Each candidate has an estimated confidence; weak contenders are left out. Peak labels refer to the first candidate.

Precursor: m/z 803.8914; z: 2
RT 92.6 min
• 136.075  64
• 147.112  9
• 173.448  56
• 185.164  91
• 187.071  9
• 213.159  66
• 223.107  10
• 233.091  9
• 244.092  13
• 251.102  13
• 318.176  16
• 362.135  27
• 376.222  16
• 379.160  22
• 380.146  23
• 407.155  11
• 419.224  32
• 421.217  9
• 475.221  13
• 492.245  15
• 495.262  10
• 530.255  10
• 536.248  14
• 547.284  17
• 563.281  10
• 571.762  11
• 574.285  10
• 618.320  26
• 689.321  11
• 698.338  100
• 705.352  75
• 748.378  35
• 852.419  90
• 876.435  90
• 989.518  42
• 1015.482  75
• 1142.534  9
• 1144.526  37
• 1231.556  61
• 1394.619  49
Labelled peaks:
136.075	imm Y
147.112	y1
185.164	a2
213.159	b2
223.107	int YS-CO
233.091	int YS-H2O
251.102	int YS
318.176	y3
362.135	int YSE-H2O
376.222	b3
380.146	int YSE
419.224	y4
530.255	y5-NH3
547.284	y5
574.285	b5-H2O
618.320	y6
705.352	y7
852.419	y8
1015.482	y9
1144.526	y10
1231.556	y11
1394.619	y12
Shortlist:
1) LVYSEYFSAQTGNK (prob. 99%)
Elemental formula: C73H107N17O24
Theoretical neutral mass: 1605.7675 Da
Error: +0.5 ppm
Intensity explained: 63%
Cleavages seen: 11 of 13
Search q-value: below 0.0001
Neutral mass: 1605.768 Da
Stretches of unproven order: L1-V2, G12-N13

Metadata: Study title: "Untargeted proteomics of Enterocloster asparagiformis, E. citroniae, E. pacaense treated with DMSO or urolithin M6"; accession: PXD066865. Recorded for this sample: material: cell lysate; treatment: vehicle (DMSO); time: 4 h. The proteins were cleaved with trypsin. Source instrument: Orbitrap Fusion.